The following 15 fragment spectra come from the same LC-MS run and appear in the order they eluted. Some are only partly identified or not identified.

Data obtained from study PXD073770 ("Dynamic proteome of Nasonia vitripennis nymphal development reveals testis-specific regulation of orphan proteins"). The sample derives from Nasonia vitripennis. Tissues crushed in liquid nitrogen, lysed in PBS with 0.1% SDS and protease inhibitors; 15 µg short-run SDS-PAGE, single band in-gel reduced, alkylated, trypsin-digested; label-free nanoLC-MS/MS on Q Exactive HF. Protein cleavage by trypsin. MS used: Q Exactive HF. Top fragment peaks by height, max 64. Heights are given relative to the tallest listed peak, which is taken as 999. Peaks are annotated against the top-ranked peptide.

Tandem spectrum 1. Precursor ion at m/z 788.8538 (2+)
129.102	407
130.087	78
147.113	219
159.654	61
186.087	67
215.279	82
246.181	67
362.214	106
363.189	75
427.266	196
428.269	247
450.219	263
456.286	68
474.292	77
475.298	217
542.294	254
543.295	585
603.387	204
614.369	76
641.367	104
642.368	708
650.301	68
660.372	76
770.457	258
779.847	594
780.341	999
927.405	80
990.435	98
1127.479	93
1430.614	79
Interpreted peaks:
| m/z | ion |
|---|---|
| 147.113 | y1 +K |
| 363.189 | y3 +SE |
| 450.219 | y4 +S |
| 650.301 | y6 +AE |
| 990.435 | y9 +PNE |
| 927.405 | b8 |
| 1127.479 | b10 +AE |
| 1430.614 | b13 +SSE |
| 129.102 | y1-H2O |
| 130.087 | y1-NH3 |
| 779.847 | parent-H2O^2+ |
| 780.341 | parent-NH3^2+ |
Peptide call: QMGRNPNEAESSEK [probable]
Elemental formula: C61H101N21O26S; Intensity explained: 47%; Measured neutral mass: 1575.693 Da; Residues the ladder does not order: Q1-N5, P6-E8, A9-E10, S12-E13

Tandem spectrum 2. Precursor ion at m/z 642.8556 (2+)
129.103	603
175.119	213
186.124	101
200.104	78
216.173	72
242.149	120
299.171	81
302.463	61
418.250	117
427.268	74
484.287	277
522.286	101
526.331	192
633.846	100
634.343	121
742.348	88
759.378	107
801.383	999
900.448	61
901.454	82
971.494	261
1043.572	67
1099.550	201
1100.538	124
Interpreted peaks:
| m/z | ion |
|---|---|
| 175.119 | y1 +R |
| 418.250 | y3 +SR |
| 759.378 | y6 +PED |
| 1043.572 | y9 +GKV |
| 522.286 | y9^2+ |
| 242.149 | b2 +IQ |
| 299.171 | b3 +G |
| 427.268 | b4 +K |
| 526.331 | b5 +V |
| 742.348 | y6-NH3 |
| 633.846 | parent-H2O^2+ |
| 634.343 | parent-NH3^2+ |
Peptide call: IQGKVPEDSRR [confident]
Elemental formula: C53H93N19O18; Intensity explained: 32%; Measured neutral mass: 1283.697 Da; Residues the ladder does not order: I1-Q2, P6-D8, S9-R10
Likely co-fragmented peptide: GKGAAVPSDQQAR/2 at m/z 642.84, with b2 186.124, b6 484.287, y7 801.383, y8 900.448, y9 971.494, y11 1099.550

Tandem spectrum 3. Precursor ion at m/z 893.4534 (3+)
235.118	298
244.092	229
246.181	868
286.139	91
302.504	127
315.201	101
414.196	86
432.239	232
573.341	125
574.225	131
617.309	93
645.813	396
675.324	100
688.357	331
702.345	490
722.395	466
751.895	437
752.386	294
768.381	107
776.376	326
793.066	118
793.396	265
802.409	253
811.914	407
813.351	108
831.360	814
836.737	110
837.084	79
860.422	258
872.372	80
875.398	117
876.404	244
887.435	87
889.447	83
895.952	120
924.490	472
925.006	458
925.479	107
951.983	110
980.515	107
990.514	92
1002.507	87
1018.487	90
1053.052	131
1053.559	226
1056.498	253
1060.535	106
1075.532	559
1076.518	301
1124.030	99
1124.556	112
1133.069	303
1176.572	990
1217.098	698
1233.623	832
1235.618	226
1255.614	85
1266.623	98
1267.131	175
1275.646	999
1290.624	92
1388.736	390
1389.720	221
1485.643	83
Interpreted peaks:
| m/z | ion |
|---|---|
| 246.181 | y2 +VK |
| 432.239 | y4 +AD |
| 675.324 | y6 +NE |
| 776.376 | y7 +T |
| 889.447 | y8 +I |
| 1018.487 | y9 +E |
| 1075.532 | y10 +G |
| 1176.572 | y11 +T |
| 1275.646 | y12 +V |
| 1388.736 | y13 +I |
| 811.914 | y15^2+ +PH |
| 924.490 | y17^2+ +PK |
| 1053.052 | y19^2+ +KE |
| 1133.069 | y20^2+ +C[Carbamidomethyl] |
| 860.422 | y23^3+ +ADQ |
| 286.139 | b3 +VAD |
| 414.196 | b4 +Q |
| 574.225 | b5 +C[Carbamidomethyl] |
| 831.360 | b7 +KE |
| 1056.498 | b9 +PK |
| 1290.624 | b11 +PH |
| 645.813 | b11^2+ |
| 702.345 | b12^2+ +I |
| 751.895 | b13^2+ +V |
| 802.409 | b14^2+ +T |
| 951.983 | b17^2+ +GEI |
| 1002.507 | b18^2+ +T |
| 1124.030 | b20^2+ +NE |
| 1217.098 | b22^2+ +AD |
| 1266.623 | b23^2+ +V |
| 980.515 | y18-NH3^2+ |
| 1124.556 | y20-NH3^2+ |
| 813.351 | b7-H2O |
| 793.396 | b14-H2O^2+ |
| 887.435 | parent-H2O^3+ |
| 235.118 | int(PH) |
| 244.092 | int(DQ) |
| 1053.559 | y19^2+ 13C |
| 1267.131 | b23^2+ 13C |
Peptide call: VADQC[Carbamidomethyl]KEPKPHIVTGEITNEADVK [confident]
Elemental formula: C114H188N32O40S; Intensity explained: 70%; Measured neutral mass: 2677.338 Da; Residues the ladder does not order: A2-D3, K6-E7, P8-K9, P10-H11, N19-E20, A21-D22

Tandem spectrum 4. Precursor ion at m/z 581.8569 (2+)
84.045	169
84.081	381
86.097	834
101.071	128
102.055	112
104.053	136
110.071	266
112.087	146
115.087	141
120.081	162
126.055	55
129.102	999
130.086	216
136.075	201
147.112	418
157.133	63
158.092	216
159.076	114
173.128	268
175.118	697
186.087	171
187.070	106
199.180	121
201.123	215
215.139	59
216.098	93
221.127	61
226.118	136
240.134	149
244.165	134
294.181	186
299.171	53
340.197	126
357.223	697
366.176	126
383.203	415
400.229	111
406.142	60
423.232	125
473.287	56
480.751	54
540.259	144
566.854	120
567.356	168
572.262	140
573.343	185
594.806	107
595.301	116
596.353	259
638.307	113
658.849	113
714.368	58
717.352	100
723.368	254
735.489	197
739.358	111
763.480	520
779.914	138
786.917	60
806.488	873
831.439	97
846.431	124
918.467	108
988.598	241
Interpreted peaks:
| m/z | ion |
|---|---|
| 175.118 | y1 +R |
| 400.229 | y3 +PQ |
| 596.353 | y5 +PV |
| 806.488 | y7 +PI |
| 201.123 | b2 +SL |
| 357.223 | b3 +R |
| 567.356 | b5 +PI |
| 763.480 | b7 +PV |
| 988.598 | b9 +PQ |
| 158.092 | y1-NH3 |
| 383.203 | y3-NH3 |
| 473.287 | y8-NH3^2+ |
| 340.197 | b3-NH3 |
| 173.128 | a2 |
| 735.489 | a7 |
| 573.343 | parent-NH3^2+ |
| 226.118 | int(PQ) |
| 294.181 | int(PVP) |
| 84.045 | imm Q-NH3 |
| 86.097 | imm L/I |
| 101.071 | imm Q |
| 112.087 | imm R-NH3 |
Peptide call: SLRPIPVPQR [confident]
Elemental formula: C52H91N17O13; Intensity explained: 51%; Measured neutral mass: 1161.699 Da; Residues the ladder does not order: S1-L2, P4-I5, P6-V7, P8-Q9

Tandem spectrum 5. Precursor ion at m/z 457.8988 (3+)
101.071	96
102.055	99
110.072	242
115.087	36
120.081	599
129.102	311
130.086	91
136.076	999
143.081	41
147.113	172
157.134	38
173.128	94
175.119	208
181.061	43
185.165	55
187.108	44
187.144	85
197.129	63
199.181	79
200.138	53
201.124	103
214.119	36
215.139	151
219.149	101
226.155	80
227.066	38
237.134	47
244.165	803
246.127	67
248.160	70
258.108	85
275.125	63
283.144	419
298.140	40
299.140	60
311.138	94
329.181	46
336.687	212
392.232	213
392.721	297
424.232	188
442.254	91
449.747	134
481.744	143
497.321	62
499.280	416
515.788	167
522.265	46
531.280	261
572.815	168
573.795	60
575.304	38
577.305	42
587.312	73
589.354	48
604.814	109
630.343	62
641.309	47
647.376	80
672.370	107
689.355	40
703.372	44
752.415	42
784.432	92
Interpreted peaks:
| m/z | ion |
|---|---|
| 175.119 | y1 +R |
| 424.232 | y8^2+ |
| 481.744 | y9^2+ +D |
| 531.280 | y10^2+ +V |
| 604.814 | y11^2+ +F |
| 311.138 | b2 +YF |
| 392.232 | y8-CH4SO^2+ |
| 449.747 | y9-CH4SO^2+ |
| 499.280 | y10-CH4SO^2+ |
| 572.815 | y11-CH4SO^2+ |
| 283.144 | a2 |
| 120.081 | imm F |
| 136.076 | imm Y |
Peptide call: YFVDAGAM[Oxidation]AVRR [probable]
Elemental formula: C60H94N18O17S; Intensity explained: 44%; Measured neutral mass: 1370.675 Da; Residues the ladder does not order: A5-R11

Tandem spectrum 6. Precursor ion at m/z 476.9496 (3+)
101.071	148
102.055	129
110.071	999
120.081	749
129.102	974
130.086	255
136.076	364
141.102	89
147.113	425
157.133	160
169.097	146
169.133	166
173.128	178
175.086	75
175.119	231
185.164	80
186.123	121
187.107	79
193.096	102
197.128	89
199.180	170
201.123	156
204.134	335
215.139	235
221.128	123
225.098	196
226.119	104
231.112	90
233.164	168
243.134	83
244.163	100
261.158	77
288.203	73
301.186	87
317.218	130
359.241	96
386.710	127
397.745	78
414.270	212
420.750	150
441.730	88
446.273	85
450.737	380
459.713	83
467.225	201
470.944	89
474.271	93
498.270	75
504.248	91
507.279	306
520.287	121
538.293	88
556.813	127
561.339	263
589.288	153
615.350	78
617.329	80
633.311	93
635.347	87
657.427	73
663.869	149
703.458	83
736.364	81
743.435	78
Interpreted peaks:
| m/z | ion |
|---|---|
| 147.113 | y1 +K |
| 204.134 | y2 +G |
| 317.218 | y3 +I |
| 657.427 | y6 +QLV |
| 397.745 | y7^2+ +H |
| 446.273 | y8^2+ +P |
| 225.098 | b2 +HS |
| 538.293 | b5 +LIS |
| 635.347 | b6 +P |
| 386.710 | b7^2+ +H |
| 450.737 | b8^2+ +Q |
| 507.279 | b9^2+ +L |
| 556.813 | b10^2+ +V |
| 129.102 | y1-H2O |
| 130.086 | y1-NH3 |
| 186.123 | y2-H2O |
| 187.107 | y2-NH3 |
| 520.287 | b5-H2O |
| 441.730 | b8-H2O^2+ |
| 498.270 | b9-H2O^2+ |
| 470.944 | parent-H2O^3+ |
| 101.071 | imm Q |
| 110.071 | imm H |
Peptide call: HSLISPHQLVIGK [confident]
Elemental formula: C65H109N19O17; Intensity explained: 47%; Measured neutral mass: 1427.827 Da; Residues the ladder does not order: H1-S2, L3-S5

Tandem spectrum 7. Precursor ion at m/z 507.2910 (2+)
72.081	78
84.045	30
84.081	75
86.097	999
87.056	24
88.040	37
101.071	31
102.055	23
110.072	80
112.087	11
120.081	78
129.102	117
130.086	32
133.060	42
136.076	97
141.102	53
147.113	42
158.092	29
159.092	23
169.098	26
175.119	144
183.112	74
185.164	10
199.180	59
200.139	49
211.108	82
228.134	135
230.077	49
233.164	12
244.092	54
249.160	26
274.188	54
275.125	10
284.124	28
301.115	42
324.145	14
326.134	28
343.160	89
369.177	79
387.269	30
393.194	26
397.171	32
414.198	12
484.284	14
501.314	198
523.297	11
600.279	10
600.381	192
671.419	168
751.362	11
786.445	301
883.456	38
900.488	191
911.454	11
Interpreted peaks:
| m/z | ion |
|---|---|
| 175.119 | y1 +R |
| 274.188 | y2 +V |
| 387.269 | y3 +L |
| 501.314 | y4 +N |
| 600.381 | y5 +V |
| 671.419 | y6 +A |
| 786.445 | y7 +D |
| 900.488 | y8 +N |
| 228.134 | b2 +IN |
| 343.160 | b3 +D |
| 414.198 | b4 +A |
| 158.092 | y1-NH3 |
| 484.284 | y4-NH3 |
| 883.456 | y8-NH3 |
| 211.108 | b2-NH3 |
| 326.134 | b3-NH3 |
| 397.171 | b4-NH3 |
| 200.139 | a2 |
| 230.077 | int(ND) |
| 301.115 | int(NDA) |
| 72.081 | imm V |
| 86.097 | imm L/I |
| 87.056 | imm N |
| 88.040 | imm D |
| 112.087 | imm R-NH3 |
Peptide call: INDAVNLVR [confident]
Elemental formula: C43H76N14O14; Intensity explained: 72%; Measured neutral mass: 1012.567 Da; Residues the ladder does not order: none

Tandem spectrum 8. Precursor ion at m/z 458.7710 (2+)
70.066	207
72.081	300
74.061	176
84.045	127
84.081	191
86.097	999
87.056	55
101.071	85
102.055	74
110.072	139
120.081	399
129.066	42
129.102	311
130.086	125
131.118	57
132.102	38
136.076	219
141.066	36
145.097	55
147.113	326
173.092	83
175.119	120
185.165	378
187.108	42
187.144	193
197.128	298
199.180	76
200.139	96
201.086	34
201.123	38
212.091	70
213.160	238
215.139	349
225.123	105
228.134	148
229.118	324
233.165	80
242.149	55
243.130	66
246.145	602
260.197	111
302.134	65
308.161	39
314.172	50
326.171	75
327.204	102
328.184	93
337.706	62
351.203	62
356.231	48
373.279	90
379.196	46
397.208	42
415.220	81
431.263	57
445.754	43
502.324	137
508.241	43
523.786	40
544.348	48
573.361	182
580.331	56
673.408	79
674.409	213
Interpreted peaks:
| m/z | ion |
|---|---|
| 147.113 | y1 +K |
| 260.197 | y2 +I |
| 373.279 | y3 +L |
| 502.324 | y4 +E |
| 573.361 | y5 +A |
| 674.409 | y6 +T |
| 337.706 | y6^2+ |
| 415.220 | b4 |
| 129.102 | y1-H2O |
| 130.086 | y1-NH3 |
| 225.123 | b2-H2O |
| 326.171 | b3-H2O |
| 397.208 | b4-H2O |
| 102.055 | a1 |
| 215.139 | a2 |
| 302.134 | int(TAE) |
| 314.172 | int(AEL) |
| 74.061 | imm T |
| 84.045 | imm E-H2O |
| 84.081 | imm K-NH3 |
| 86.097 | imm L/I |
Peptide call: ELTAELIK [confident]
Elemental formula: C41H73N9O14; Intensity explained: 42%; Measured neutral mass: 915.527 Da; Residues the ladder does not order: E1-L2

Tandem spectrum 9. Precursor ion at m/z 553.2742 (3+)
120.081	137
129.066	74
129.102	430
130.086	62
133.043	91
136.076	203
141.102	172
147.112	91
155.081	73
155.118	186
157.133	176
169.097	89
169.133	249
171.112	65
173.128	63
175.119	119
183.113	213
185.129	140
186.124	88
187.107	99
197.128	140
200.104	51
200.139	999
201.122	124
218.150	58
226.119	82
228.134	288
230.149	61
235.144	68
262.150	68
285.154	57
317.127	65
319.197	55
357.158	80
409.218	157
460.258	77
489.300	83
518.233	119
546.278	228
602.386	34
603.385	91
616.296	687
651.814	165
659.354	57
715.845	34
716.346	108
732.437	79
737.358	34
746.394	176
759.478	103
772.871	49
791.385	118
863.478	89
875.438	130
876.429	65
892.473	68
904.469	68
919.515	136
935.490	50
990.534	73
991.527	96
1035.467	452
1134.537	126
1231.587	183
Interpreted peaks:
| m/z | ion |
|---|---|
| 175.119 | y1 +R |
| 262.150 | y2 +S |
| 409.218 | y3 +F |
| 546.278 | y4 +H |
| 659.354 | y5 +I |
| 746.394 | y6 +S |
| 875.438 | y7 +E |
| 1035.467 | y8 +C[Carbamidomethyl] |
| 518.233 | y8^2+ |
| 1134.537 | y9 +V |
| 1231.587 | y10 +P |
| 616.296 | y10^2+ |
| 651.814 | y11^2+ +A |
| 715.845 | y13^2+ +GA |
| 228.134 | b2 +NI |
| 285.154 | b3 +G |
| 200.139 | a2 |
| 129.066 | int(GA) |
| 141.102 | int(AP-CO) |
| 169.097 | int(AP) |
| 169.133 | int(PV-CO) |
| 171.112 | int(IG) |
| 173.128 | int(SI-CO) |
| 183.113 | int(SI-H2O) |
| 197.128 | int(PV) |
| 200.104 | int(GAA) |
| 201.122 | int(SI) |
| 357.158 | int(PVC[Carbamidomethyl]) |
| 120.081 | imm F |
| 133.043 | imm C(cam) |
Peptide call: NIGAAPVC[Carbamidomethyl]ESIHFSR [confident]
Elemental formula: C71H112N22O22S; Intensity explained: 62%; Measured neutral mass: 1656.801 Da; Residues the ladder does not order: N1-I2

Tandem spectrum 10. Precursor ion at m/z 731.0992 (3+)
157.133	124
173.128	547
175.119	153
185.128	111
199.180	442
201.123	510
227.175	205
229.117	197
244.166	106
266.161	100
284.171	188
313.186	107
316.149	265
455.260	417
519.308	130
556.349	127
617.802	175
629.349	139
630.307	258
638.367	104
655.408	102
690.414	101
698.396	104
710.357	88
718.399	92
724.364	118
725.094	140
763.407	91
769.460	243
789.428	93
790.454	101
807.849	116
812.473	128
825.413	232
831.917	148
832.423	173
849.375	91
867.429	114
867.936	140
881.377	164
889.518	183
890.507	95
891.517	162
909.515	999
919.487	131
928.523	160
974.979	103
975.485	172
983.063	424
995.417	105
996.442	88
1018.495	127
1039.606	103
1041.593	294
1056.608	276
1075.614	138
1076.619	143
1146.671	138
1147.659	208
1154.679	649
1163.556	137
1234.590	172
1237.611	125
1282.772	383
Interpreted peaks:
| m/z | ion |
|---|---|
| 284.171 | y2 +HK |
| 909.515 | y9 |
| 455.260 | y9^2+ |
| 519.308 | y10^2+ +K |
| 983.063 | y18^2+ |
| 1039.606 | y19^2+ +L |
| 227.175 | b2 +IL |
| 1041.593 | b9 |
| 1154.679 | b10 +L |
| 1282.772 | b11 +K |
| 690.414 | b12^2+ +P |
| 266.161 | y2-H2O |
| 199.180 | a2 |
| 725.094 | parent-H2O^3+ |
| 157.133 | int(AL-CO) |
| 173.128 | int(LS-CO) |
| 185.128 | int(AL) |
| 201.123 | int(LS) |
| 229.117 | int(ID) |
| 313.186 | int(KPS) |
Peptide call: ILSTIDRELLKPSASVALHK [probable]
Elemental formula: C98H171N27O29; Intensity explained: 49%; Measured neutral mass: 2190.276 Da; Residues the ladder does not order: S3-L9, S13-L18, H19-K20

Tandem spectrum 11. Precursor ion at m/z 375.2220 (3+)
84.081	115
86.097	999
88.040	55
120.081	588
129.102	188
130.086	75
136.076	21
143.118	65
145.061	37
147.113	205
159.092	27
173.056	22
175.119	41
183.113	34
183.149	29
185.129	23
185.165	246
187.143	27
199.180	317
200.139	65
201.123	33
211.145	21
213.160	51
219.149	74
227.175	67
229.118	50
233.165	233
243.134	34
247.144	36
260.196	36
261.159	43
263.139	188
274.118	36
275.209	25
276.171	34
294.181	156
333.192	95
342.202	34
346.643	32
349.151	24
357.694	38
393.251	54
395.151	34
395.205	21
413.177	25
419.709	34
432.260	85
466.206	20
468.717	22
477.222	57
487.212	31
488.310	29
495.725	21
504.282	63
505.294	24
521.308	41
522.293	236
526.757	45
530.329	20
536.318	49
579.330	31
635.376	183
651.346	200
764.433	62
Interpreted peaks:
| m/z | ion |
|---|---|
| 175.119 | y1 +R |
| 764.433 | y6 |
| 213.160 | b2 +LV |
| 185.165 | a2 |
| 86.097 | imm L/I |
| 88.040 | imm D |
| 120.081 | imm F |
Peptide call: LVFTIIFDR [possible]; else M[Oxidation]TKLLQVFK [unlikely]
Different peptides fit this precursor.
Measured neutral mass: 1122.644 Da

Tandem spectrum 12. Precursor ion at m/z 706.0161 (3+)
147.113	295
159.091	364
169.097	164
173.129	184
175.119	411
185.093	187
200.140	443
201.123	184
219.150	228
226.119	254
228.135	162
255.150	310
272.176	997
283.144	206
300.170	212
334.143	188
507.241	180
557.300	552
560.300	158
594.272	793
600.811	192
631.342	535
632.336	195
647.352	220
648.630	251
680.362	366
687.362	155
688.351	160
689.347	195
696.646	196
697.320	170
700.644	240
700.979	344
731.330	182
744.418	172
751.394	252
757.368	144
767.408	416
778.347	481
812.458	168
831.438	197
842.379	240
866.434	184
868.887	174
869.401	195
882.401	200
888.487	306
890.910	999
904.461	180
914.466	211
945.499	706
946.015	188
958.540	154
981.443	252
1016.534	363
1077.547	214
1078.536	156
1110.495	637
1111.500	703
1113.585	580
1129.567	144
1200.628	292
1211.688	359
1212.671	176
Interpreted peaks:
| m/z | ion |
|---|---|
| 147.113 | y1 +K |
| 560.300 | y5 |
| 631.342 | y6 +A |
| 744.418 | y7 +L |
| 888.487 | y9 +GS |
| 945.499 | y10 +G |
| 1016.534 | y11 +A |
| 1113.585 | y12 +P |
| 557.300 | y12^2+ |
| 1200.628 | y13 +S |
| 600.811 | y13^2+ |
| 200.140 | y2-H2O |
| 201.123 | y2-NH3 |
| 226.119 | int(PAG) |
Peptide call: GSQPSVC[Carbamidomethyl]SISPAGGSLANEVAK [probable]
Elemental formula: C87H146N26O33S; Intensity explained: 26%; Measured neutral mass: 2115.026 Da; Residues the ladder does not order: G1-I9, G14-S15, N18-A21

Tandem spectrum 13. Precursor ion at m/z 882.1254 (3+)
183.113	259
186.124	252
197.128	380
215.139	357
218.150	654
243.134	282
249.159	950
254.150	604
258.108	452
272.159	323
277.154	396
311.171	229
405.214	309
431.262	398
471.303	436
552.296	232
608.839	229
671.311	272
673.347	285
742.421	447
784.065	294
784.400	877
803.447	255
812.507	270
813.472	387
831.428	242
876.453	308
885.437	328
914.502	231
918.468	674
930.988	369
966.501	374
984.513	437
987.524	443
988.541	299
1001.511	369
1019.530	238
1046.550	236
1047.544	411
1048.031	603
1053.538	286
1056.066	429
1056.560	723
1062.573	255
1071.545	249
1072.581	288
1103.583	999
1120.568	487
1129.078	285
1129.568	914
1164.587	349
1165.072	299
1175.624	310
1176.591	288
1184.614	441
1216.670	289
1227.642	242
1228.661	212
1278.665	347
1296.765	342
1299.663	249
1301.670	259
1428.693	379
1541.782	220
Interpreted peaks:
| m/z | ion |
|---|---|
| 218.150 | y2 +AK |
| 431.262 | y4 +NV |
| 803.447 | y7 +C[Carbamidomethyl]LV |
| 918.468 | y8 +D |
| 1046.550 | y9 +K |
| 1103.583 | y10 +G |
| 552.296 | y10^2+ |
| 1216.670 | y11 +L |
| 608.839 | y11^2+ |
| 673.347 | y12^2+ +E |
| 930.988 | y17^2+ |
| 987.524 | y18^2+ +L |
| 1056.066 | y19^2+ +H |
| 1120.568 | y20^2+ +E |
| 1184.614 | y21^2+ +Q |
| 277.154 | b2 +YI |
| 405.214 | b3 +Q |
| 671.311 | b5 +EH |
| 784.400 | b6 +L |
| 885.437 | b7 +T |
| 984.513 | b8 +V |
| 1071.545 | b9 +S |
| 1299.663 | b11 +VE |
| 1428.693 | b12 +E |
| 1541.782 | b13 +L |
| 1164.587 | b20^2+ |
| 1047.544 | y19-NH3^2+ |
| 1175.624 | y21-H2O^2+ |
| 966.501 | b8-H2O |
| 1053.538 | b9-H2O |
| 249.159 | a2 |
| 876.453 | parent-NH3^3+ |
| 186.124 | int(GK) |
| 197.128 | int(LT-H2O) |
| 215.139 | int(LT) |
| 243.134 | int(EL) |
| 258.108 | int(QE) |
| 1056.560 | y19^2+ 13C |
Peptide call: YIQEHLTVSVEELGKDC[Carbamidomethyl]LVNVAK [confident]
Elemental formula: C116H190N30O38S; Intensity explained: 63%; Measured neutral mass: 2643.354 Da; Residues the ladder does not order: Y1-I2, V10-E11, C17-V19, A22-K23

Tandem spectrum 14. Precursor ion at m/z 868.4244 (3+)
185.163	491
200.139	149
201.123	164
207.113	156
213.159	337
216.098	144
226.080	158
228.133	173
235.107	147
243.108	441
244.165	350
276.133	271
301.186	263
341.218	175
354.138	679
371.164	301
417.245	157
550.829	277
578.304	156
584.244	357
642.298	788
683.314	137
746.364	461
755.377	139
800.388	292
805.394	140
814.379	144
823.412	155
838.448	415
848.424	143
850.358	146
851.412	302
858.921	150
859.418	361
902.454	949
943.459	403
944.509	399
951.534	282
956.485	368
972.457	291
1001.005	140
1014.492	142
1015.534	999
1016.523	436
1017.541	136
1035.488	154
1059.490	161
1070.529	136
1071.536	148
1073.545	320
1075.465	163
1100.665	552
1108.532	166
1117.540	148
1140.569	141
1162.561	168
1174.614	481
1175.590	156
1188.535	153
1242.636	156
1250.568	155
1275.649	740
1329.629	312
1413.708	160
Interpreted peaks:
| m/z | ion |
|---|---|
| 244.165 | y2 +PK |
| 301.186 | y3 +G |
| 642.298 | y6 +GM[Oxidation]H |
| 755.377 | y7 +I |
| 902.454 | y8 +F |
| 1015.534 | y9 +L |
| 1413.708 | y13 |
| 943.459 | y18^2+ |
| 243.108 | b2 +QN |
| 371.164 | b3 +Q |
| 578.304 | y6-CH4SO |
| 838.448 | y8-CH4SO |
| 951.534 | y9-CH4SO |
| 1108.532 | y21-NH3^2+ |
| 226.080 | b2-NH3 |
| 354.138 | b3-NH3 |
| 814.379 | b7-H2O |
| 972.457 | b9-H2O |
| 341.218 | int(NIL) |
Peptide call: QNQFTVNASEAGNNILFIGM[Oxidation]HGPK [probable]
Elemental formula: C113H175N33O36S; Intensity explained: 40%; Measured neutral mass: 2602.251 Da; Residues the ladder does not order: Q1-N2, F4-V6, N7-A11, G12-I15, G19-H21, P23-K24

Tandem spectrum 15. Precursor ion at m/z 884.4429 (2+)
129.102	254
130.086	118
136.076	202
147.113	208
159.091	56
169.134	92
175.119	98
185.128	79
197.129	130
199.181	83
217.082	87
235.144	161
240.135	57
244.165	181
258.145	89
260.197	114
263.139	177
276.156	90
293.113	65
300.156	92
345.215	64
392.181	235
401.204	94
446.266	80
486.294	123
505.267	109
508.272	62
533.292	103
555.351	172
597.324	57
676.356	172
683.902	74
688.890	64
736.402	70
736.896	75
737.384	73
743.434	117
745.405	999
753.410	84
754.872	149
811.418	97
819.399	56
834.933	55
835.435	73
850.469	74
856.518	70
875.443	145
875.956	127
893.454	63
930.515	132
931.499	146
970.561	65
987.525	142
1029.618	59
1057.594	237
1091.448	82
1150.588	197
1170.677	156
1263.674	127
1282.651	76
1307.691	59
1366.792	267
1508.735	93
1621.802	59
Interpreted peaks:
| m/z | ion |
|---|---|
| 147.113 | y1 +K |
| 276.156 | y2 +E |
| 446.266 | y4 +GL |
| 533.292 | y5 +S |
| 745.405 | y14^2+ |
| 1621.802 | b15 |
| 129.102 | y1-H2O |
| 130.086 | y1-NH3 |
| 258.145 | y2-H2O |
| 736.402 | y14-H2O^2+ |
| 736.896 | y14-NH3^2+ |
| 875.443 | parent-H2O^2+ |
| 136.076 | imm Y |
Peptide call: YDPTGFRDAVISGLEK [probable]
Elemental formula: C79H122N20O26; Intensity explained: 31%; Measured neutral mass: 1766.871 Da; Residues the ladder does not order: Y1-D2, P3-I11, G13-L14
Likely co-fragmented peptide: IADTPVISNISTPLTPK/2 at m/z 884.00, with b2 185.128, y2 244.165, b3 300.156, y3 345.215, b4 401.204, y5 555.351, b6 597.324, y7 743.434, y8 856.518, y9 970.561, y10 1057.594, y11 1170.677, y13 1366.792